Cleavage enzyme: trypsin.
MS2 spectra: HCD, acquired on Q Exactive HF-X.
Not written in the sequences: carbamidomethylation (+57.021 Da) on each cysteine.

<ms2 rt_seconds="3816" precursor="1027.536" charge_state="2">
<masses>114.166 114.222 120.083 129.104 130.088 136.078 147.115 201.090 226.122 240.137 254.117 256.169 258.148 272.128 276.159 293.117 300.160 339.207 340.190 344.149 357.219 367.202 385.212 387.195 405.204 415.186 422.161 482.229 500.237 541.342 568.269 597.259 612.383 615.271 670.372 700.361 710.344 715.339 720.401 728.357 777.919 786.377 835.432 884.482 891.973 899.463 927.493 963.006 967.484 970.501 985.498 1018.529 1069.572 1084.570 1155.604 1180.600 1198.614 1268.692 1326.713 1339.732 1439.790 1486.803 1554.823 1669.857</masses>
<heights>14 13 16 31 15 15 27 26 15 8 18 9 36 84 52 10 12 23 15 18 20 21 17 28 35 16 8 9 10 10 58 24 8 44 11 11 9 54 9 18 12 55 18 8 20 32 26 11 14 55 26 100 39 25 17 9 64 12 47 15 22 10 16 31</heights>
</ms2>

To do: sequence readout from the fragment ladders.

A precursor at m/z 1027.536 with charge 2+ means a neutral mass of 2053.057 Da.

y ladder, starting at 19.018 for water plus a proton, read from the C-terminus:
y1 147.115: +128.097 = K
y2 276.159: +129.044 = E
y3 405.204: +129.045 = E
y4 568.269: +163.065 = Y
y5 715.339: +147.070 = F
y6 786.377: +71.038 = A
y7 899.463: +113.086 = L/I
y8 970.501: +71.038 = A
y9 1069.572: +99.071 = V
y10 1198.614: +129.042 = E
y11 1326.713: +128.099 = K
y12 1439.790: +113.077 = L/I
y13 1554.823: +115.033 = D
y14 1669.857: +115.034 = D
What is left from the last y ion to MH+: 384.21 = an unassigned stretch

b series, reading in from the N-terminus, initial value a proton (1.007):
b2 201.090: +200.083 = tentatively A + E, order unknown
b3 272.128: +71.038 = A
b4 385.212: +113.084 = L/I
b5 500.237: +115.025 = D
b6 615.271: +115.034 = D
b7 728.357: +113.086 = L/I
b9 985.498: +257.141 = tentatively E + K, or R + T, order unknown
b10 1084.570: +99.072 = V
b11 1155.604: +71.034 = A
b12 1268.692: +113.088 = L/I
b13 1339.732: +71.040 = A
b14 1486.803: +147.071 = F

From these steps alone: [200.083 Da]ALDDLKEVALAFYEEK. Read L as L or I.

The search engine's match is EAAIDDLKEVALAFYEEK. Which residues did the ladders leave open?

EA weighs 200.080, for the gap of 200.083.
Peptide mass: 2053.026 Da (calculated).

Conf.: confident, 99%
Explained peaks:
mz,ion
120.083,Imm-F
129.104,y1-H2O
130.088,y1-NH3
136.078,Imm-Y
147.115,y1
201.090,b2
254.117,b3-H2O
256.169,AAI internal
258.148,y2-H2O
272.128,b3
276.159,y2
293.117,YE internal
300.160,AID internal
344.149,IDD internal
357.219,a4
367.202,b4-H2O
385.212,b4
387.195,y3-H2O
405.204,y3
415.186,AIDD internal
422.161,YEE internal
482.229,b5-H2O
500.237,b5
568.269,y4
597.259,b6-H2O
615.271,b6
670.372,b13^2
700.361,a7
710.344,b7-H2O
715.339,y5
720.401,y12^2
728.357,b7
777.919,y13^2
786.377,y6
835.432,y14^2
891.973,y15^2
899.463,y7
927.493,y16^2
963.006,y17^2
967.484,b9-H2O
970.501,y8
985.498,b9
1018.529,prec-H2O^2
1069.572,y9
1084.570,b10
1155.604,b11
1180.600,y10-H2O
1198.614,y10
1268.692,b12
1326.713,y11
1339.732,b13
1439.790,y12
1486.803,b14
1554.823,y13
1669.857,y14